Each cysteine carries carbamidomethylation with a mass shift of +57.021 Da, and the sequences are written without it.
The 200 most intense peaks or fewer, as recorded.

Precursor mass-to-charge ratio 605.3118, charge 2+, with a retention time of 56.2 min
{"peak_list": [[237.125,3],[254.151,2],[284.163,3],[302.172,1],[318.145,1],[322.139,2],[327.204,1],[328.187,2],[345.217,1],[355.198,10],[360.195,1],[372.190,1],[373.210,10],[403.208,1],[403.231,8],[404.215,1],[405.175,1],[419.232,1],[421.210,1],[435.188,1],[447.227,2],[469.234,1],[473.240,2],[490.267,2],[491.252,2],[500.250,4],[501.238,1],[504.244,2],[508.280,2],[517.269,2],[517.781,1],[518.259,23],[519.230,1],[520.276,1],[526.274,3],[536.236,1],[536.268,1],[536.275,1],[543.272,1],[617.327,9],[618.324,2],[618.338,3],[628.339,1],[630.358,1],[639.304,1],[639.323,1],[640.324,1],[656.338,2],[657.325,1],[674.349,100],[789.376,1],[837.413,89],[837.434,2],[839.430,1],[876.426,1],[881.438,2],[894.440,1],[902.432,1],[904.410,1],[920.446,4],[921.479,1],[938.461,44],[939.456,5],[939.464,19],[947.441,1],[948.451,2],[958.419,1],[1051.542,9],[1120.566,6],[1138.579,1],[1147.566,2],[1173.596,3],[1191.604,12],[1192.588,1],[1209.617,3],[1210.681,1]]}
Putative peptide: ASLTYGVDLDR - 99%
PTMs: none; Molecular formula: C52H84N14O19; Precursor mass error: +4.4 ppm; Explained intensity: 85%; Bonds covered: 8 of 10; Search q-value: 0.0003; Precursor neutral mass: 1208.609 Da; Order not fixed by the main ion series: L9-R11
Peak assignments:
254.15	b3-18
284.16	int. SLT-18
302.17	int. SLT
322.14	int. TYG
328.19	int. VDL
345.22	a4
355.20	b4-18
373.21	b4
403.23	y3
421.21	int. TYGV
435.19	int. YGVD
500.25	y4-18
508.28	a5
517.27	y9-18(2+)
518.26	y4
526.27	y9(2+)
536.28	b5
617.33	y5
618.32	y5 isotope
656.34	y6-18
657.33	y6-17
674.35	y6
789.38	b8-18
837.41	y7
920.45	y8-18
938.46	y8
939.46	y8 isotope
939.46	y8 isotope
1051.54	y9
1120.57	y10-18
1138.58	y10
1209.62	parent

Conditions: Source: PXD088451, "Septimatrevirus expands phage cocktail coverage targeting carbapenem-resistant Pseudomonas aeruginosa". Cleaved with trypsin. Instrument of acquisition: timsTOF HT.